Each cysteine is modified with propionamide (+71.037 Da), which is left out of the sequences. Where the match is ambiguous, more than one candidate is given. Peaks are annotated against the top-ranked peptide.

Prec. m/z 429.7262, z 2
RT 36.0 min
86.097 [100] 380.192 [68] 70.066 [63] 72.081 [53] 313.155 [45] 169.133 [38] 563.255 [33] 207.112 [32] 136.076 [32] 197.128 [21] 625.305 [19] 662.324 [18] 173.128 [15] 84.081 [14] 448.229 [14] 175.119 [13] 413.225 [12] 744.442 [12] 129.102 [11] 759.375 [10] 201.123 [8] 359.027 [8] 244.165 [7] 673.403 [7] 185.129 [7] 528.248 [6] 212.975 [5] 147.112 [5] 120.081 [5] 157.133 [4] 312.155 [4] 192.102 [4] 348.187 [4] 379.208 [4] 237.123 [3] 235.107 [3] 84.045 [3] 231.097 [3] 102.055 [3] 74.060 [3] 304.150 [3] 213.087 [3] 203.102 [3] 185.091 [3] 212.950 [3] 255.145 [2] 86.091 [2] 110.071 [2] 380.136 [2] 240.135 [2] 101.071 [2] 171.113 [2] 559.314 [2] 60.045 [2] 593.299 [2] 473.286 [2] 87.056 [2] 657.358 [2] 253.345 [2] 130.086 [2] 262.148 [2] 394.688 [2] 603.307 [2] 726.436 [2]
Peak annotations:
175.119: y1
262.148: y2
448.229: y3
563.255: y4
662.324: y5
759.375: y6
380.192: y6++
197.128: b2
169.133: a2
312.155: internal-PVD
60.045: imm. S
70.066: imm. P
72.081: imm. V
Proposed peptides:
1) VPVDWSR (0.99)
Calculated mass: 857.4396 Da; Explained intensity: 44%; Organism: Bos taurus; Precursor neutral mass: 857.438 Da

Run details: Organism(s): Bos taurus. Conditions of this sample: strain: German Holstein; material: kidney cortex and medulla; medium: total mixed ration, 15% crude protein. Proteolytic enzyme: trypsin. Measured on Q Exactive HF.